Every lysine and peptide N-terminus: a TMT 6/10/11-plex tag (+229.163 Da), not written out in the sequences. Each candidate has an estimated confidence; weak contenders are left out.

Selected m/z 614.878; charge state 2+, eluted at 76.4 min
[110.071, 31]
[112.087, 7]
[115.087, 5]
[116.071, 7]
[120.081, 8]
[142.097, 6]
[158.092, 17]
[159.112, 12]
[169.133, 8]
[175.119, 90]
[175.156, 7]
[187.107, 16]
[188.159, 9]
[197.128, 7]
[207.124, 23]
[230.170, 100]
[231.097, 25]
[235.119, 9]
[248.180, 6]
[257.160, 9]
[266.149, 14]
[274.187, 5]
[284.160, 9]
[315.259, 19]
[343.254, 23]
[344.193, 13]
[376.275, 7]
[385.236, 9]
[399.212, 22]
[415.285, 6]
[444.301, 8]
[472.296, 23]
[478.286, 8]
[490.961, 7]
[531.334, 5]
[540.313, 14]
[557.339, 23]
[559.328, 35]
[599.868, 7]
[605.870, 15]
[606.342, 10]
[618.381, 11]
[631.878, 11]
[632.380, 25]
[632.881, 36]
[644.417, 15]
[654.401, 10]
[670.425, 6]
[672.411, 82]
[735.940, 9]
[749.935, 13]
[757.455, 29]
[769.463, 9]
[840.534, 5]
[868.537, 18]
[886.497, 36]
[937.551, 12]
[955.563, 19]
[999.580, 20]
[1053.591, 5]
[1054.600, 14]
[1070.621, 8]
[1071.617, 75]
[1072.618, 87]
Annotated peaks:
y1 +R 175.119
y2 +V 274.187
y5 +PVS 557.339
y6 +L 670.425
y7 +S 757.455
y8 +E 886.497
b1 +L 343.254
b2 +E 472.296
b3 +S 559.328
b4 +L 672.411
b5 +P 769.463
b6 +V 868.537
b7 +S 955.563
y1-NH3 158.092
y2-NH3 257.160
y3-NH3 344.193
y5-NH3 540.313
b4-H2O 654.401
b7-H2O 937.551
a1 315.259
a2 444.301
a3 531.334
a4 644.417
a6 840.534
precursor-H2O^2 605.870
VS-CO internal 159.112
PV-CO internal 169.133
VS internal 187.107
PV internal 197.128
PVS-H2O internal 266.149
PVS internal 284.160
immonium R-NH3 112.087
intact tag 230.170
Matches:
1. LESLPVSVR - confident
Chemical formula: C52[13C]4H98N13[15N]O16
Theoretical neutral mass: 1227.7390 Da
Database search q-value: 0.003
Source protein: 26S proteasome regulatory subunit RPN1, putative (PF3D7_0205900, O96153)
Order not fixed by the main ion series: none

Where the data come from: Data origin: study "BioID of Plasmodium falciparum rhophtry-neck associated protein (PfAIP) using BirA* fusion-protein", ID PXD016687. The origin of the sample is Plasmodium falciparum. Conditions of this sample: material: schizont-infected erythrocytes; genotype: PfAIP-2xFKBP-GFP with mCherry-FRB-BirA* ligase; extract: streptavidin enrichment of biotinylated proteins; method: TMT labelling, nanoLC-MS/MS Q Exactive Plus, positive DDA; mixed samples: rapalog-treated and untreated. Enzyme: trypsin.